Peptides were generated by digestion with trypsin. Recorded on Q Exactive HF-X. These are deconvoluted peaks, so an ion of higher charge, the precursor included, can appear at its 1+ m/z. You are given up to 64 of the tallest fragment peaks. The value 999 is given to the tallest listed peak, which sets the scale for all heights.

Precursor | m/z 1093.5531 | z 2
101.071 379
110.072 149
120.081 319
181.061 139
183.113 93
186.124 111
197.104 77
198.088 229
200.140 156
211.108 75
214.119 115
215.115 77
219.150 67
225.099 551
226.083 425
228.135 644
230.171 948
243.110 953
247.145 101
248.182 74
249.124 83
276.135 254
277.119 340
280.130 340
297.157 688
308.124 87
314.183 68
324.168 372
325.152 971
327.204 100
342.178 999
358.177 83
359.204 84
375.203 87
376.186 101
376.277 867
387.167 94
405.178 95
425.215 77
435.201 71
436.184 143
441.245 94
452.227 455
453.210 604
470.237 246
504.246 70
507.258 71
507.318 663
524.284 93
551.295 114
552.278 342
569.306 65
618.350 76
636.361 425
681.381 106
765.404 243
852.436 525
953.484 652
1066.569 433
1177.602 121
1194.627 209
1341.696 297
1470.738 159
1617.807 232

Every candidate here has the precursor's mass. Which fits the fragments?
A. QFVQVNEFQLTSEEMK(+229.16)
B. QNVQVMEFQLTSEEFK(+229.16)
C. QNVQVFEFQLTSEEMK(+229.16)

QNVQVFEFQLTSEEMK(+229.16), option C.

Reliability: 99%
Annotation: a(1) = 101.071, immonium F = 120.081, int NV-CO = 186.124, int VQ-CO = 200.140, int NV = 214.119, a(2) = 215.115, int VF-CO = 219.150, b(2)-H2O = 225.099, b(2)-NH3 = 226.083, int VQ = 228.135, intact tag = 230.171, b(2) = 243.110, int VF = 247.145, int FE-CO = 249.124, int FQ = 276.135, int FE = 277.119, a(3) = 314.183, b(3)-H2O = 324.168, b(3)-NH3 = 325.152, int VQV = 327.204, b(3) = 342.178, int VFE-H2O = 358.177, int QVF = 375.203, int VFE = 376.186, y(1) = 376.277, int EFQ-H2O = 387.167, int EFQ = 405.178, int NVQV = 441.245, b(4)-H2O = 452.227, b(4)-NH3 = 453.210, b(4) = 470.237, int QVFE = 504.246, y(2) = 507.318, b(5)-H2O = 551.295, b(5)-NH3 = 552.278, b(5) = 569.306, y(3)-H2O = 618.350, y(3) = 636.361, y(4) = 765.404, y(5) = 852.436, y(6) = 953.484, y(7) = 1066.569, y(8)-NH3 = 1177.602, y(8) = 1194.627, y(9) = 1341.696, y(10) = 1470.738, y(11) = 1617.807